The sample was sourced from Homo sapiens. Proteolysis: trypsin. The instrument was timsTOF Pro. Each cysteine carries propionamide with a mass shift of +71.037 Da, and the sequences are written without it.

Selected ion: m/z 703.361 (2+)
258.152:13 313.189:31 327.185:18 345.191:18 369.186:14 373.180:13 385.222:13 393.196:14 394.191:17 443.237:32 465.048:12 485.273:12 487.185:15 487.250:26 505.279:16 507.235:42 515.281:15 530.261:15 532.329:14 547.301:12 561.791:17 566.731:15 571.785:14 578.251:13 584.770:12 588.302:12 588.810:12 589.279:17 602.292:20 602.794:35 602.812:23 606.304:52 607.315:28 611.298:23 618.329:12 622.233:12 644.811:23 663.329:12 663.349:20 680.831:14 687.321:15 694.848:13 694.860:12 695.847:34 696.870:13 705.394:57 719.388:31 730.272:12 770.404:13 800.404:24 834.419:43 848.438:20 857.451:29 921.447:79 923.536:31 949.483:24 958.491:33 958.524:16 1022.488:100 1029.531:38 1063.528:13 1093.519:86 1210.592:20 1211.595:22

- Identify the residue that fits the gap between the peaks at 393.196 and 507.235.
  The observed gap, 114.039, agrees with the residue mass of asparagine (N), 114.043.

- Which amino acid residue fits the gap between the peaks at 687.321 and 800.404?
  The spacing of 113.083 matches leucine or isoleucine (L/I), whose residue mass is 113.084.

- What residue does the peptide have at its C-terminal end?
  That is arginine (R).

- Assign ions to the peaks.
  b3: 313.19
y3: 393.20
y4-CH4SO: 443.24
b5: 485.27
y4: 507.24
y5-NH3: 589.28
y11-H2O(2+): 602.29
y11-NH3(2+): 602.79
y5: 606.30
y11(2+): 611.30
b7: 687.32
precursor-NH3(2+): 694.85
y6: 719.39
b8: 800.40
y7: 834.42
y8-CH4SO: 857.45
y8: 921.45
y9-CH4SO: 958.49
y9: 1022.49
y10-CH4SO: 1029.53
y10: 1093.52

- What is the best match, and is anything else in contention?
  LAQATSDLVNAM(+15.99)R
Confidence: 99%